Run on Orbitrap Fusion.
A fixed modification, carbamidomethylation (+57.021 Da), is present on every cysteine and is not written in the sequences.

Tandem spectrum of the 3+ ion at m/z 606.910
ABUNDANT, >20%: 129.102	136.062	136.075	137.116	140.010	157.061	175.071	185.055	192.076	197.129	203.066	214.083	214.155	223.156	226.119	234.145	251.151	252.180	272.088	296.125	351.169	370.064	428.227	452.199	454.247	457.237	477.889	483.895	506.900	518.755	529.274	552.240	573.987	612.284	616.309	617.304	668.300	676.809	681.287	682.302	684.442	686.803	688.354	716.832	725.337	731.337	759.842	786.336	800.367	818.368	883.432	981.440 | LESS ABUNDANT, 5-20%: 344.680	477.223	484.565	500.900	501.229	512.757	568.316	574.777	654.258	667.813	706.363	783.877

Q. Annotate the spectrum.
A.
m/z 129.10: y1-H2O
m/z 136.08: Imm-Y
m/z 175.07: a2
m/z 185.06: b2-H2O
m/z 203.07: b2
m/z 234.15: y2
m/z 272.09: b3-H3PO4
m/z 370.06: b3
m/z 428.23: y4
m/z 452.20: b8-H3PO4++
m/z 483.90: y13+++
m/z 529.27: y5
m/z 612.28: y11++
m/z 616.31: y6
m/z 617.30: y6 isotope
m/z 667.81: y12-H2O++
m/z 668.30: y12-NH3++
m/z 676.81: y12++
m/z 716.83: y13-NH3++
m/z 725.34: y13++
m/z 731.34: y7
m/z 759.84: y14-H3PO4++
m/z 800.37: y8-H2O
m/z 818.37: y8
m/z 981.44: y9

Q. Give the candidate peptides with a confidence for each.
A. SDS(ph)PENKYSDSTGHSK
Estimated confidence: 0.95
Could also be: nothing close